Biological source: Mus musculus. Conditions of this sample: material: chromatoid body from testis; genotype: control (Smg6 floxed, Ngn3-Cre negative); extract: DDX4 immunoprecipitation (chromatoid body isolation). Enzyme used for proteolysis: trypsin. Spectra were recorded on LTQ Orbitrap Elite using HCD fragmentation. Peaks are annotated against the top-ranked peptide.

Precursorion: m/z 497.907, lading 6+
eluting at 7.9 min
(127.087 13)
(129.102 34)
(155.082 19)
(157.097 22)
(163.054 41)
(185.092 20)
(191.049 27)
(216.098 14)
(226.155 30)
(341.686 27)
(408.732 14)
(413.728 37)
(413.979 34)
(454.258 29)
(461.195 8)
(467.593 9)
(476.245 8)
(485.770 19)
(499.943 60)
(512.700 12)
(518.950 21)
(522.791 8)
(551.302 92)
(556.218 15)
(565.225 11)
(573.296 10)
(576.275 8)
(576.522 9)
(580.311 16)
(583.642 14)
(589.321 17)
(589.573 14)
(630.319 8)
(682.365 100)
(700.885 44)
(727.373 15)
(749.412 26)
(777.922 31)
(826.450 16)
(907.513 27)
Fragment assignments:
- y6, 682.365
- y6++, 341.686
- y8 +PK, 907.513
- y8++, 454.258
- y9++ +H, 522.791
- y12++ +PMK, 700.885
- y12+++, 467.593
- y13++ +P, 749.412
- y13+++, 499.943
- y14++ +G, 777.922
- y14+++, 518.950
- y15++ +P, 826.450
- y15+++, 551.302
- y16+++ +S, 580.311
- b2 +SC, 191.049
- b13-H2O++, 565.225
- a2, 163.054
- internal-PG-CO, 127.087
- internal-PG, 155.082
- internal-SP-CO, 157.097
- internal-SP, 185.092
- internal-SQ, 216.098
- internal-PK, 226.155
Peptide: SCSQAGHAGSSSSPSPGPPMKHPKPSVHSR (90%)
Elemental formula: C123H196N42O41S2
Theoretical neutral mass: 2981.3985 Da
Matched intensity: 72%
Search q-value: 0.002
From protein: Nuclear transition protein 2 (Tnp2, P11378)
Residues: 40-69
Protein's organism: Mus musculus